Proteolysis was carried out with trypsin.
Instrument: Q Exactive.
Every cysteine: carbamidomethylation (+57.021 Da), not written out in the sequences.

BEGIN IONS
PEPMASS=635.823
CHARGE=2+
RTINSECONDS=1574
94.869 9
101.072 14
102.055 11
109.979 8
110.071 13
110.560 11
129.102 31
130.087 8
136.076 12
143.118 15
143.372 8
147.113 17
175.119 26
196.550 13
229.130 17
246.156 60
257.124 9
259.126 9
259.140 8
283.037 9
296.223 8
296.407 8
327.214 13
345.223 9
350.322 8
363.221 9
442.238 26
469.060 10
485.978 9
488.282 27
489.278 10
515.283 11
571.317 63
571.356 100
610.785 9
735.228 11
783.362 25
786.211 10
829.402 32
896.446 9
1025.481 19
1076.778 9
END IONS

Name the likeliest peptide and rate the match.
AVRDPEDLEAR [near certain, 99%]

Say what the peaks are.
y(2) 246.156, y(7) 829.402, y(4) 488.282, y(1) 175.119, b(4) 442.238, b(7) 783.362, b(9) 1025.481, y(2)-17 229.130, a(2) 143.118, b(3) 327.214, Imm-E 102.055, b(8) 896.446

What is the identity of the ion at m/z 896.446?
The ion observed at m/z 896.446 is b(8). It represents the first 8 residues (AVRDPEDL), charge 1+.

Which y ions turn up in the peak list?
y1, y2, y4 and y7.

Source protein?
Hydroxyacid-oxoacid transhydrogenase, mitochondrial (ADHFE1, A0A671TVC4), residues 329 to 339.